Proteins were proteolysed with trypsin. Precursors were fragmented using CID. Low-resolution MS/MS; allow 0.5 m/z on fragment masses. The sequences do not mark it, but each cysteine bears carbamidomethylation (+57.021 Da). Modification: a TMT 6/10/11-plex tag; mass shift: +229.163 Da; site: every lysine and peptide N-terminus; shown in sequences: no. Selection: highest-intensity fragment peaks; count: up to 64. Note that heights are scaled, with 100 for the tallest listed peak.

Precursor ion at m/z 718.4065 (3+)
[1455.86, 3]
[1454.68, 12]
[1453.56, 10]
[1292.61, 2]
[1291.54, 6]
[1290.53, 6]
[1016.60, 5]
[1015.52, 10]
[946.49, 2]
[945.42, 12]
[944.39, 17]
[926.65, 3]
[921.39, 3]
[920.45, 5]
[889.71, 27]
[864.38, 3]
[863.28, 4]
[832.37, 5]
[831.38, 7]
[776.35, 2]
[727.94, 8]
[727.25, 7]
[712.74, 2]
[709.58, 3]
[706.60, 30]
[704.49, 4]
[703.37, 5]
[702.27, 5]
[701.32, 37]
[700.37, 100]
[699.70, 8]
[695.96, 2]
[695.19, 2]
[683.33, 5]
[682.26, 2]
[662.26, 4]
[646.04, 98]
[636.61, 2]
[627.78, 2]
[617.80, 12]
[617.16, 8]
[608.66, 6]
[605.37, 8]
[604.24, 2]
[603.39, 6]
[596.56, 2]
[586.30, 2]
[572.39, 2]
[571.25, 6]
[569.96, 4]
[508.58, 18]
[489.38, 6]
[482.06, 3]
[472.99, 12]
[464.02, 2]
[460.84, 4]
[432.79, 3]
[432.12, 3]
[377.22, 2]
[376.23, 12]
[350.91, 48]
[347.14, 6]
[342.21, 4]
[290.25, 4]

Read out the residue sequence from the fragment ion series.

Charge 3+ and m/z 718.4065 put the neutral mass of the precursor at 2152.198 Da.

Start at 19.018 (water plus a proton) and follow the y series from the C-terminus:
y1 376.23: +357.21 = K(+229.16)
y2 489.38: +113.15 = L/I
y3 603.39: +114.01 = N
y4 700.37: +96.98 = P
y5 863.28: +162.91 = Y
y6 920.45: +57.17 = G
MH+ exceeds the last y ion by 1232.75, corresponding to residues not identified by this step

b ladder, read from the N-terminal end, beginning with a proton (1.007):
b? 571.25: +570.24 = residues not identified by this step
b? 831.38: +260.13 = a gap that could be E + M, or F + L/I, or L/I + M(+15.99), or P + Y
b? 944.39: +113.01 = L/I
b? 1015.52: +71.13 = A
b? 1290.53: +275.01 = a gap that could be C(+57.02) + D, or F + Q, or M(+15.99) + Q
b? 1453.56: +163.03 = Y

b 1015.52 plus y 920.45 differs from the neutral mass plus two protons by 218.24 = a gap that could be A + F, or A + M(+15.99), or M + S

What the steps support is [570.24 Da][260.13 Da]LA[218.24 Da]GYPNLK; they leave the rest open. Read L as L or I.

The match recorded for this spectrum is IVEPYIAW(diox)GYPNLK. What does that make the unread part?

(tmt)-IVE accounts for the 570.24 gap (calc. 570.358).
PY accounts for the 260.13 gap (calc. 260.116).
W(diox) accounts for the 218.24 gap (calc. 218.069).
Its calculated mass is 2152.197 Da, and the precursor gives 2152.198.

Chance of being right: 0.90
Annotated peaks: 350.91 y4^2+, 376.23 y1, 377.22 y1 iso1, 460.84 y6^2+, 472.99 b6^2+, 489.38 y2, 508.58 b7^2+, 569.96 y7^2+, 571.25 b3, 572.39 b3 iso1, 603.39 y3, 604.24 y3 iso1, 605.37 y8^2+, 617.80 b8^2+, 646.04 b9^2+, 683.33 y4-17, 700.37 y4, 701.32 y4 iso1, 727.25 b10^2+, 831.38 b5, 832.37 b5 iso1, 863.28 y5, 864.38 y5 iso1, 889.71 b13^2+, 920.45 y6, 921.39 y6 iso1, 944.39 b6, 945.42 b6 iso1, 1015.52 b7, 1016.60 b7 iso1, 1290.53 b9, 1291.54 b9 iso1, 1453.56 b10